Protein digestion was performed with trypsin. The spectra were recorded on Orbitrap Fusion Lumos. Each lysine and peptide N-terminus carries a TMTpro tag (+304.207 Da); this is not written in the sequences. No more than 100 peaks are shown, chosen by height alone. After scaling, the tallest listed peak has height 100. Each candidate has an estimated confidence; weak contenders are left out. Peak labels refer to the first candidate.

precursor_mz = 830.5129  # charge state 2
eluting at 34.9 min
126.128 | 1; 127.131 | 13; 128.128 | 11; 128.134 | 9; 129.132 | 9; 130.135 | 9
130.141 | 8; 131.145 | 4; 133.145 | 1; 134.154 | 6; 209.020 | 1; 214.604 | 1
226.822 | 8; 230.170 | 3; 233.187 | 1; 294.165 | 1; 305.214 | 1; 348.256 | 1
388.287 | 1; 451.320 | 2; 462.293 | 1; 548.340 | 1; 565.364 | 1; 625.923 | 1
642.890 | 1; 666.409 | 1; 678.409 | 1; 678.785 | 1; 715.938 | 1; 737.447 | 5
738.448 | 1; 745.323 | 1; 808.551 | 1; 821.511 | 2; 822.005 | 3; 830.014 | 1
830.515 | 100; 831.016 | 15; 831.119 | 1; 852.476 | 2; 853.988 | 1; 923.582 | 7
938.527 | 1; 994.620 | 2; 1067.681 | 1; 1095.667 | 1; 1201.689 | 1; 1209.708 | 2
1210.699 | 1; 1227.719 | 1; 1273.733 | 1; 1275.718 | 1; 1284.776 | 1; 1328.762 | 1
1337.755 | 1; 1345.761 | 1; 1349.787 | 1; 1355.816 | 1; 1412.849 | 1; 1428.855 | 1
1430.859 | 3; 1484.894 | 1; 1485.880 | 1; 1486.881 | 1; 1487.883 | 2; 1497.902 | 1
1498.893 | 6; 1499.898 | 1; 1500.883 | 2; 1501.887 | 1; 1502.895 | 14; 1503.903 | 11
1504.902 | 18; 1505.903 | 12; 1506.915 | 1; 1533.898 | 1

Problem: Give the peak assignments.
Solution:
451.320 → y1
565.364 → y2
666.409 → y3
737.447 → y4
852.476 → y5
1284.776 → y6
642.890 → y6(2+)
808.551 → b2
923.582 → b3
994.620 → b4
1095.667 → b5
548.340 → b5(2+)
1209.708 → b6
348.256 → a1
821.511 → p-H2O(2+)
822.005 → p-NH3(2+)
830.515 → p(2+)
305.214 → tag ion
126.128 → reporter
127.131 → reporter
128.128 → reporter
128.134 → reporter
129.132 → reporter
130.135 → reporter
130.141 → reporter
131.145 → reporter
133.145 → reporter
134.154 → reporter
738.448 → y4 iso1
831.016 → p(2+) iso1

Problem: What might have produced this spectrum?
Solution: AKDATNK
ID confidence: confident, 99%